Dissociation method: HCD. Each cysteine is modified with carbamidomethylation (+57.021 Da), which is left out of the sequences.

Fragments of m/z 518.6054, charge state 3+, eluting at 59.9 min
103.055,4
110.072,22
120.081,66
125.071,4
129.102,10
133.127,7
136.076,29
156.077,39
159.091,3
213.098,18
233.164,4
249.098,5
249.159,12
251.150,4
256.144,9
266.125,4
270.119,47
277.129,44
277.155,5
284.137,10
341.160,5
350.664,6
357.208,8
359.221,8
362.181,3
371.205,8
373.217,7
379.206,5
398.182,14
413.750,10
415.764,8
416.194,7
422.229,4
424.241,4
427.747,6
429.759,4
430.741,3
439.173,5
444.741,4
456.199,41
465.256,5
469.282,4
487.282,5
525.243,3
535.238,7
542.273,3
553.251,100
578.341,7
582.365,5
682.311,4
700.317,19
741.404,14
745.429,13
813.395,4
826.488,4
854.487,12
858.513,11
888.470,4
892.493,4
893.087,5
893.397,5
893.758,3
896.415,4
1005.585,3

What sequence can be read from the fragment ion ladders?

From precursor m/z 518.6054 and charge 3+, the neutral mass comes to 1552.794 Da.

Stepping through the y ions from the C-terminus, beginning from water plus a proton (19.018):
y1 156.077: +137.059 = H
y2 213.098: +57.021 = G
y3 270.119: +57.021 = G
y4 456.199: +186.080 = W
y5 553.251: +97.052 = P
y6 700.317: +147.066 = F
From the last y ion up to MH+: 853.48 = a gap of unknown composition

b series, N-terminal residue first, counted from a proton (1.007):
b(n) 465.256: +464.249 = a gap of unknown composition
b(n) 578.341: +113.085 = L/I
b(n) 741.404: +163.063 = Y
b(n) 854.487: +113.083 = L/I

Together the steps give <gap 464.249>LYLFPWGGH, with each open stretch written as its mass. Leu and Ile weigh the same, so both are written L.

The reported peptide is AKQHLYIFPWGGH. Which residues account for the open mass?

The gap of 464.249 is AKQH, calculated 464.250.
Peptide mass: 1552.794 Da (calculated).

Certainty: 99%
Assignments: 110.072 imm H, 120.081 imm F, 136.076 imm Y, 156.077 y1, 159.091 imm W, 213.098 y2, 249.159 int LY-CO, 251.150 int HL, 256.144 int PW-CO, 266.125 int QH, 270.119 y3, 277.129 y5^2, 277.155 int LY, 284.137 int PW, 341.160 int PWG, 350.664 y6^2, 371.205 b6^2, 379.206 int QHL, 398.182 int PWGG, 427.747 b7^2, 456.199 y4, 465.256 b4, 542.273 int QHLY, 553.251 y5, 578.341 b5, 700.317 y6, 741.404 b6, 826.488 a7, 854.487 b7